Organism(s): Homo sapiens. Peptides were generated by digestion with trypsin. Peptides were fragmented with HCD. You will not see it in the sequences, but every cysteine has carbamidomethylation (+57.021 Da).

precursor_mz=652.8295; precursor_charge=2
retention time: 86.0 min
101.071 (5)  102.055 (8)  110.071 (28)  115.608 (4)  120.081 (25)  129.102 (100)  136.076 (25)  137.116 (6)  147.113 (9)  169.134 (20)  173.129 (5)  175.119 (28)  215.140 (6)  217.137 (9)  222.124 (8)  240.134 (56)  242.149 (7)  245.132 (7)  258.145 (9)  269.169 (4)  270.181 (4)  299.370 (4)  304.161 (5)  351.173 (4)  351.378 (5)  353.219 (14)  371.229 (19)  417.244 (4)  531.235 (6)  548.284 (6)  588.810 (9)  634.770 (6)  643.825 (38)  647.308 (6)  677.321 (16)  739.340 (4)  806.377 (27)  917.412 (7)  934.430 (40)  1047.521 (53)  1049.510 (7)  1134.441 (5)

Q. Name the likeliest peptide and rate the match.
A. {"EKLQEEMLQ[Deamidated]R": "99%"}

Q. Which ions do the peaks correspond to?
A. 101.071 -> Imm-Q; 102.055 -> a1; 175.119 -> y1; 217.137 -> ML-CO internal; 240.134 -> b2-H2O; 242.149 -> LQ internal; 245.132 -> ML internal; 258.145 -> b2; 304.161 -> y2; 353.219 -> b3-H2O; 371.229 -> b3; 417.244 -> y3; 548.284 -> y4; 643.825 -> p-H2O++; 677.321 -> y5; 806.377 -> y6; 917.412 -> y7-NH3; 934.430 -> y7; 1047.521 -> y8

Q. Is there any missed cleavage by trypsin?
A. The sequence shows 1: after K2.

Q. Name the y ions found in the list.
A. y1, y2, y3, y4, y5, y6, y7 and y8.

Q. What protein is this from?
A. Vimentin (VIM, P08670), residues 187 to 196.